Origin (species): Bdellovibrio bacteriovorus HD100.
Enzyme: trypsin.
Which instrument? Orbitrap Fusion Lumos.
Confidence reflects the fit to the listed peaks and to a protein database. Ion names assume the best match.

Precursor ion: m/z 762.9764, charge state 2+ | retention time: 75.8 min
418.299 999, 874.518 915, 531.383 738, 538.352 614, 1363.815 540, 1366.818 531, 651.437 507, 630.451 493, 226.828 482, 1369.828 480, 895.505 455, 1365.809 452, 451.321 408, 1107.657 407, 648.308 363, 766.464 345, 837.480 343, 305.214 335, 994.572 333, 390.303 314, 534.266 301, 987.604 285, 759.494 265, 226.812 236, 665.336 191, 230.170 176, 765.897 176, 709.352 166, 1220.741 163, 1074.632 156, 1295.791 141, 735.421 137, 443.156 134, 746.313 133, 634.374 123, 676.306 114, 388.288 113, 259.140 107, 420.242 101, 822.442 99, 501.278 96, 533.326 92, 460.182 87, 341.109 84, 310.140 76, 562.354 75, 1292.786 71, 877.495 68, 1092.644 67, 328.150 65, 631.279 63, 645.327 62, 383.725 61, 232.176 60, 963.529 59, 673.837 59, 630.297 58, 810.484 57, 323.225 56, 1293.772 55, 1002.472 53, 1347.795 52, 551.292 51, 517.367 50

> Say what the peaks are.
y1 451.32; y2 538.35; y3 651.44; y4 766.46; y5 895.51; y6 994.57; y7 1107.66; b1 418.30; b2 531.38; b3 630.45; b4 759.49; b5 874.52; b6 987.60; b7 1074.63; y5-18 877.50; a1 390.30; tag ion 305.21

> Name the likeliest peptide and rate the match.
[+304.2071]-LLVEDISK[+304.2071]
How sure: almost certain

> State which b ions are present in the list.
b1, b2, b3, b4, b5, b6 and b7.

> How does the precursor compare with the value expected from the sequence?
The calculated m/z is 762.9783, so the error is -2.5 ppm.

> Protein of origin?
VWFA domain-containing protein (batB, Q6MJI4), residues 293 to 300.

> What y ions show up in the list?
y1, y2, y3, y4, y5, y6 and y7.